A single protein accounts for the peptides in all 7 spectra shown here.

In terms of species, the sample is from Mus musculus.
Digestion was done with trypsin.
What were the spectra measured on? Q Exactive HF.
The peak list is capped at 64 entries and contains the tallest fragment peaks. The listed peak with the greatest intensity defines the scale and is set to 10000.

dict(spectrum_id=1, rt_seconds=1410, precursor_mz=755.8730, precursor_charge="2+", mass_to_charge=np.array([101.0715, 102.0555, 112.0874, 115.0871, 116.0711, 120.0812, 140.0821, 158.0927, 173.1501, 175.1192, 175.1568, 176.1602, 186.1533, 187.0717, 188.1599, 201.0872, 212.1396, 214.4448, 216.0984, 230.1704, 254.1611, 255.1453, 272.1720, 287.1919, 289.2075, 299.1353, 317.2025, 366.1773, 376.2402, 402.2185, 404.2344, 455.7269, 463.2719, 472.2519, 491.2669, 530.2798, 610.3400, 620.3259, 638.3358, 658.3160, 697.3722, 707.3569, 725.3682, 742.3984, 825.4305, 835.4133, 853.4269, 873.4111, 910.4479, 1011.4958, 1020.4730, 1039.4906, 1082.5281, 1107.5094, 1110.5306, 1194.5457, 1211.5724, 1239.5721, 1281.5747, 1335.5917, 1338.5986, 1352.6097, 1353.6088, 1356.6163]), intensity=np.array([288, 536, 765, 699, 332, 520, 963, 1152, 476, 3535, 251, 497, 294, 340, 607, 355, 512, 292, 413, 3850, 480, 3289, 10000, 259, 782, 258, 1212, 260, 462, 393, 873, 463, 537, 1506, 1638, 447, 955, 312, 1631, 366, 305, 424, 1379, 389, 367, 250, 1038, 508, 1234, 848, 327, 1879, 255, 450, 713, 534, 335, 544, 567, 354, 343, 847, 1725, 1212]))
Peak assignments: y1 +R 175.1192 | y2 +P 272.1720 | y4 +AE 472.2519 | y6 +GE 658.3160 | y8 +SQ 873.4111 | y9 +F 1020.4730 | y10 +S 1107.5094 | y11 +S 1194.5457 | b1 +(+229.16)-S 317.2025 | b2 +S 404.2344 | b3 +S 491.2669 | b4 +F 638.3358 | b5 +S 725.3682 | b6 +Q 853.4269 | b7 +G 910.4479 | b8 +E 1039.4906 | b9 +A 1110.5306 | b10 +E 1239.5721 | y1-NH3 158.0927 | y2-H2O 254.1611 | y2-NH3 255.1453 | b4-H2O 620.3259 | b5-H2O 707.3569 | b6-H2O 835.4133 | a1 289.2075 | a2 376.2402 | a3 463.2719 | a4 610.3400 | a5 697.3722 | a6 825.4305 | a8 1011.4958 | a9 1082.5281 | a10 1211.5724 | internal GE 187.0717 | internal EA 201.0872 | internal SQ 216.0984 | imm Q 101.0715 | imm E 102.0555 | imm R-NH3 112.0874 | imm F 120.0812 | tag ion 230.1704
Best hit: (+229.16)-SSSFSQGEAEPR
Confidence: very high, 99%

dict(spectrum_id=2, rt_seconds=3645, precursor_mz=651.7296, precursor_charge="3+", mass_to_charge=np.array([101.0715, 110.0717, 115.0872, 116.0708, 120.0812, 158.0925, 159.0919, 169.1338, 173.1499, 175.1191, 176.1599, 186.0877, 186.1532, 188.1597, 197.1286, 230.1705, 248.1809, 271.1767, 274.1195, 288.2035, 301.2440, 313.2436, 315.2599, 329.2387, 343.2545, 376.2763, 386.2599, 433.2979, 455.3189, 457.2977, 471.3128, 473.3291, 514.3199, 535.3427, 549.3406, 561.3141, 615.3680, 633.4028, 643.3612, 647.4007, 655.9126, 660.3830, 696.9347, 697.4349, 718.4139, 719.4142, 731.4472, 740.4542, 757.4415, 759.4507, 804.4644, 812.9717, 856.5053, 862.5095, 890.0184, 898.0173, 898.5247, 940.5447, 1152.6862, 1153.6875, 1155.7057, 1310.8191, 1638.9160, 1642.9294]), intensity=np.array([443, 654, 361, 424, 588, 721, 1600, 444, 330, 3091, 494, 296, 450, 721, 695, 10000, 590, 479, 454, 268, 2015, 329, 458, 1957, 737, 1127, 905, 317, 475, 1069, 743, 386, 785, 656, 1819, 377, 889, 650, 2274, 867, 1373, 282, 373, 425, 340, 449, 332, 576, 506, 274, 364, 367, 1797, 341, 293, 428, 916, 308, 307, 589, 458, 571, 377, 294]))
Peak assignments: y1 +R 175.1191 | y2 +L 288.2035 | y4 +SW 561.3141 | y5 +V 660.3830 | y6 +V 759.4507 | y7 +P 856.5053 | y9 +PK(+229.16) 1310.8191 | y9 2+ 655.9126 | y12 2+ +QGE 812.9717 | b1 +(+229.16)-V 329.2387 | b2 +Q 457.2977 | b3 +G 514.3199 | b4 +E 643.3612 | b6 2+ +PK(+229.16) 549.3406 | b8 2+ +PV 647.4007 | b9 2+ +V 696.9347 | b10 2+ +S 740.4542 | y1-NH3 158.0925 | y2-NH3 271.1767 | y12-NH3 2+ 804.4644 | b10-H2O 2+ 731.4472 | a1 301.2440 | a4 615.3680 | internal PV-CO 169.1338 | internal QG 186.0877 | internal PV 197.1286 | internal SW 274.1195 | internal PK(+229.16) 455.3189 | imm Q 101.0715 | imm W 159.0919 | tag ion 230.1705 | b9 2+ 13C 697.4349
Best hit: (+229.16)-VQGEPK(+229.16)PVVSWLR
Confidence: very high, 99%

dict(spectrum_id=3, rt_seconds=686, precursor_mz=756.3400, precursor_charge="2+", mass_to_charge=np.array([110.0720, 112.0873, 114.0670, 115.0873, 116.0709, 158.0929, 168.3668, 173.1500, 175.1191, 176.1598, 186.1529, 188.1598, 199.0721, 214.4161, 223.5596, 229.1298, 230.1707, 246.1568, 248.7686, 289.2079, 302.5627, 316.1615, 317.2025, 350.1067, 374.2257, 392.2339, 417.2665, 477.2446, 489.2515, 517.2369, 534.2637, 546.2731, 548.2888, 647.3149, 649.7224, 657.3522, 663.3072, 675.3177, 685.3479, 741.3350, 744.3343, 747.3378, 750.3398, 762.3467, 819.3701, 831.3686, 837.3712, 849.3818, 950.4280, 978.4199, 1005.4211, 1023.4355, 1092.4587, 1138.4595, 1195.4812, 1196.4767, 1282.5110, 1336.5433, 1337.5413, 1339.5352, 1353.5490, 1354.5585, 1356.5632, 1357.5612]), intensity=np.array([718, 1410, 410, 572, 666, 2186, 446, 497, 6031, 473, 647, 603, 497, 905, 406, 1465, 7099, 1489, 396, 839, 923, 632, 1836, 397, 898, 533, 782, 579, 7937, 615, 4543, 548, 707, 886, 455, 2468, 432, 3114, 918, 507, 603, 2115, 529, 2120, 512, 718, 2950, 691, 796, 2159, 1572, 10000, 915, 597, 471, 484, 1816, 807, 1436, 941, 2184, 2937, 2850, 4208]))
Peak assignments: y1 +R 175.1191 | y2 +A 246.1568 | y5 +GSS 477.2446 | y6 +G 534.2637 | y7 +E 663.3072 | y8 +S 750.3398 | y9 +S 837.3712 | y11 +GE 1023.4355 | y12 +D 1138.4595 | y13 +G 1195.4812 | b1 +(+229.16)-S 317.2025 | b2 +G 374.2257 | b3 +D 489.2515 | b4 +G 546.2731 | b5 +E 675.3177 | b6 +S 762.3467 | b7 +S 849.3818 | b8 +E 978.4199 | b10 +GG 1092.4587 | y1-NH3 158.0929 | y2-NH3 229.1298 | y3-NH3 316.1615 | y6-NH3 517.2369 | y11-H2O 1005.4211 | b6-H2O 744.3343 | b7-H2O 831.3686 | a1 289.2079 | a8 950.4280 | p-H2O 2+ 747.3378 | imm R-NH3 112.0873 | tag ion 230.1707 | y13 13C 1196.4767
Best hit: (+229.16)-SGDGESSEGGSSAR
Confidence: high, 90%

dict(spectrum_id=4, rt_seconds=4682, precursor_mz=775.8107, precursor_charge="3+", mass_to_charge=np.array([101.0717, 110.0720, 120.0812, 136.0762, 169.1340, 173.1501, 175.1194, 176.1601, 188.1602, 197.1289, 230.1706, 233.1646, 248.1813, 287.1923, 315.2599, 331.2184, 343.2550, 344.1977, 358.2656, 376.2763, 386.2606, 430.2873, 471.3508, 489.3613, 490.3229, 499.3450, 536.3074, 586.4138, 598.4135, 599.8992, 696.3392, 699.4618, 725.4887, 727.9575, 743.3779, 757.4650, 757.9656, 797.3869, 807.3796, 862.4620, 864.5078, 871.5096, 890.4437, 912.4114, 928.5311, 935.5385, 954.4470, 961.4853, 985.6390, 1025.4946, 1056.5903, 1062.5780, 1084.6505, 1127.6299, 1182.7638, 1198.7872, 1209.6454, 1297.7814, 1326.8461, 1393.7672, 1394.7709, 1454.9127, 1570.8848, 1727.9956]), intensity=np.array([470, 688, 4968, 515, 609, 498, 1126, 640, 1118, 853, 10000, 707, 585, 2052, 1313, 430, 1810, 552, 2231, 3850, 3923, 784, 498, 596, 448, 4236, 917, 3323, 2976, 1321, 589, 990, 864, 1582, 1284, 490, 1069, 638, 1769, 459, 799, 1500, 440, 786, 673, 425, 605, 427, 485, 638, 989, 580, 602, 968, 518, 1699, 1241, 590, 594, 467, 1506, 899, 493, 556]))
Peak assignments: y1 +K(+229.16) 376.2763 | y2 +L 489.3613 | y3 +P 586.4138 | y8 1198.7872 | y8 2+ 599.8992 | y10 +GA 1326.8461 | y12 +GA 1454.9127 | y12 2+ 727.9575 | y15 +TGD 1727.9956 | y15 2+ 864.5078 | b1 +(+229.16)-G 287.1923 | b2 +V 386.2606 | b3 +L 499.3450 | b4 +V 598.4135 | b5 +T 699.4618 | b7 +GD 871.5096 | b8 +G 928.5311 | b10 +AG 1056.5903 | b11 +A 1127.6299 | y4-NH3 725.4887 | y6-NH3 985.6390 | a2 358.2656 | a3 471.3508 | internal PV-CO 169.1340 | internal PV 197.1289 | internal PVF 344.1977 | imm F 120.0812 | tag ion 230.1706
Best hit: (+229.16)-GVLVTGDGAGAPVFLRPLK(+229.16)
Confidence: very high, 99%
Probably co-isolated: (+229.16)-TVM(+15.99)DDFAQFLDTC(+57.02)C(+57.02)K(+229.16)/3 at m/z 775.71, with b2 430.2873 | y2 536.3074 | y3 696.3392 | y4 797.3869 | b5 807.3796 | y5 912.4114 | b6 954.4470 | y6 1025.4946

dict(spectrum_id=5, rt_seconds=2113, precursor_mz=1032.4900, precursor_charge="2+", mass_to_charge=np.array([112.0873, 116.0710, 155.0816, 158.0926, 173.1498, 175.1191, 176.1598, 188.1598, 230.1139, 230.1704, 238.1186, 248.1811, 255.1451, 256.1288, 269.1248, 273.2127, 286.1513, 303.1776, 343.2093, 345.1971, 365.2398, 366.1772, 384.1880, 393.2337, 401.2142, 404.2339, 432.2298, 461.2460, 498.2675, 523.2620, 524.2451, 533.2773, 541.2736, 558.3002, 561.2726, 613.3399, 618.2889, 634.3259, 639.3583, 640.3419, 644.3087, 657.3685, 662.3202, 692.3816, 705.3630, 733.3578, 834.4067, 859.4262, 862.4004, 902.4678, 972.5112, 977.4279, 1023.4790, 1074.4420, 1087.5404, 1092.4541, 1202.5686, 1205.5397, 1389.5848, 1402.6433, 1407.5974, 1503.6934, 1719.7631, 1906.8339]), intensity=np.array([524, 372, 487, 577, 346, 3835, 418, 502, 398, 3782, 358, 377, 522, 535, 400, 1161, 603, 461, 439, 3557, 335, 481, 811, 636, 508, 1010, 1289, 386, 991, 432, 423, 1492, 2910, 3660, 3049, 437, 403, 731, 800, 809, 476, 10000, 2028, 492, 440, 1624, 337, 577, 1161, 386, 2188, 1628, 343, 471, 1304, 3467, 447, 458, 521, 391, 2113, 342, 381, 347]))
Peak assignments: y1 +R 175.1191 | y2 +Q 303.1776 | y4 +GT 461.2460 | y5 +P 558.3002 | y6 +V 657.3685 | y8 +SD 859.4262 | y9 +I 972.5112 | y10 +D 1087.5404 | y11 +D 1202.5686 | y13 +AE 1402.6433 | y14 +T 1503.6934 | y16 +SE 1719.7631 | b1 +(+229.16)-D 345.1971 | b2 +S 432.2298 | b3 +E 561.2726 | b4 +T 662.3202 | b5 +A 733.3578 | b6 +E 862.4004 | b7 +D 977.4279 | b8 +D 1092.4541 | b9 +I 1205.5397 | b11 +SD 1407.5974 | y1-NH3 158.0926 | y2-NH3 286.1513 | y5-NH3 541.2736 | y6-H2O 639.3583 | y6-NH3 640.3419 | b4-H2O 644.3087 | b8-H2O 1074.4420 | b11-H2O 1389.5848 | a2 404.2339 | a3 533.2773 | a4 634.3259 | a5 705.3630 | a6 834.4067 | p-H2O 2+ 1023.4790 | internal PG 155.0816 | internal TQ 230.1139 | internal PGT-H2O 238.1186 | internal PGT 256.1288 | internal PGTQ 384.1880 | imm R-NH3 112.0873 | tag ion 230.1704
Best hit: (+229.16)-DSETAEDDISDVPGTQR
Confidence: very high, 99%

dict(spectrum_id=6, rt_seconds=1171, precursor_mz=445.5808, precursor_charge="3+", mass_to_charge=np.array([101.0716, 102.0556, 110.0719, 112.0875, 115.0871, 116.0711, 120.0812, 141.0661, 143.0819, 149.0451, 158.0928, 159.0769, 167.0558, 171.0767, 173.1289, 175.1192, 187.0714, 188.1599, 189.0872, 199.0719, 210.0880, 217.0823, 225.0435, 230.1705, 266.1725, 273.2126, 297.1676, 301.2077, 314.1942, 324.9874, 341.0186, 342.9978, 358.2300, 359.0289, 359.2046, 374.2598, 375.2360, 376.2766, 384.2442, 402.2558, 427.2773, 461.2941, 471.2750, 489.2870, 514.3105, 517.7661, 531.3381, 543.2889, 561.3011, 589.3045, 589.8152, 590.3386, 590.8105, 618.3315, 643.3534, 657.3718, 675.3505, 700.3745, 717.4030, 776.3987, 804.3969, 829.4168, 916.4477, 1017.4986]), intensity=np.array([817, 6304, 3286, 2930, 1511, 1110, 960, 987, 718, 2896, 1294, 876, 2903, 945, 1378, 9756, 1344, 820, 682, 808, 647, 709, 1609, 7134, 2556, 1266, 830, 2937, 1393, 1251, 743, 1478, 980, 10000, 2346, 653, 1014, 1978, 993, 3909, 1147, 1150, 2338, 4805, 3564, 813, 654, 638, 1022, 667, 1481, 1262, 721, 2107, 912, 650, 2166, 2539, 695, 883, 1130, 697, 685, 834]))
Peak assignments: y1 +R 175.1192 | y4 +SLR 531.3381 | y4 2+ 266.1725 | y6 +GE 717.4030 | y6 2+ 359.2046 | y9 2+ +TSE 517.7661 | b1 +(+229.16)-A 301.2077 | b2 +T 402.2558 | b3 +S 489.2870 | b4 +E 618.3315 | b5 +G 675.3505 | b6 +E 804.3969 | y1-NH3 158.0928 | y2-NH3 314.1942 | y3-NH3 427.2773 | y4-NH3 514.3105 | y5-NH3 643.3534 | y6-NH3 700.3745 | y7-NH3 829.4168 | y8-NH3 916.4477 | y9-NH3 1017.4986 | b2-H2O 384.2442 | b3-H2O 471.2750 | a1 273.2126 | a2 374.2598 | a3 461.2941 | a4 590.3386 | a6 776.3987 | internal EG-CO 159.0769 | internal TS-H2O 171.0767 | internal EG 187.0714 | internal TS 189.0872 | internal SE-H2O 199.0719 | internal SE 217.0823 | imm E 102.0556 | imm R-NH3 112.0875 | tag ion 230.1705
Best hit: (+229.16)-ATSEGESLRR
Confidence: very high, 99%

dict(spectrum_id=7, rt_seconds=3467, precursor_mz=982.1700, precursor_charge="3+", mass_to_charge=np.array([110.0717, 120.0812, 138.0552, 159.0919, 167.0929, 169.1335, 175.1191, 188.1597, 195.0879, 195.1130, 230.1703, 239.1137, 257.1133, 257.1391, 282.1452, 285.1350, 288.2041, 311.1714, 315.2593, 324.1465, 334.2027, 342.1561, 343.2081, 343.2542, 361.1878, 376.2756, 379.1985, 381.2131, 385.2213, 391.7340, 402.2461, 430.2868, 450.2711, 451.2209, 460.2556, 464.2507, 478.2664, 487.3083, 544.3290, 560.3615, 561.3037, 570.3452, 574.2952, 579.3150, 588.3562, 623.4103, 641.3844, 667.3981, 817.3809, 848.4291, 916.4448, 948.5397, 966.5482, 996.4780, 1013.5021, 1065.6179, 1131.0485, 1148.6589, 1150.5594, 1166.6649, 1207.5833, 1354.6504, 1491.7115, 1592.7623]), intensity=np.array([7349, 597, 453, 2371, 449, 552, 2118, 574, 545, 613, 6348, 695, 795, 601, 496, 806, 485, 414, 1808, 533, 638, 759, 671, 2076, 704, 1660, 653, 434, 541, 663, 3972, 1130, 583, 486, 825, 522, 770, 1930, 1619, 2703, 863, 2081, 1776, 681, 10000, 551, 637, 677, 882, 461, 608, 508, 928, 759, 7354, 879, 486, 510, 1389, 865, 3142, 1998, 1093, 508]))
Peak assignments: y1 +R 175.1191 | y2 +L 288.2041 | y3 +N 402.2461 | y5 +GD 574.2952 | y7 +NE 817.3809 | y8 +V 916.4448 | y9 +P 1013.5021 | y10 +H 1150.5594 | y11 +G 1207.5833 | y12 +F 1354.6504 | y13 +H 1491.7115 | y14 +T 1592.7623 | b1 +(+229.16)-I 343.2542 | b2 +S 430.2868 | b3 +G 487.3083 | b4 +T 588.3562 | b8 966.5482 | b9 +V 1065.6179 | b10 +T 1166.6649 | y3-NH3 385.2213 | y9-NH3 996.4780 | b4-H2O 570.3452 | b5-H2O 667.3981 | b8-H2O 948.5397 | b10-H2O 1148.6589 | a1 315.2593 | a4 560.3615 | internal GH-CO 167.0929 | internal GH 195.0879 | internal PP 195.1130 | internal TH 239.1137 | internal HF-CO 257.1391 | internal PPS 282.1452 | internal HF 285.1350 | internal PVN 311.1714 | internal HFG 342.1561 | internal PPPS 379.1985 | internal PPSV 381.2131 | internal PPPSV 478.2664 | internal PPPSVT 579.3150 | imm H 110.0717 | imm F 120.0812 | imm W 159.0919 | tag ion 230.1703
Best hit: (+229.16)-ISGTPPPSVTWTHFGHPVNEGDNLR
Confidence: very high, 99%

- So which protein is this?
  Striated muscle-specific serine/threonine-protein kinase (Speg, Q62407).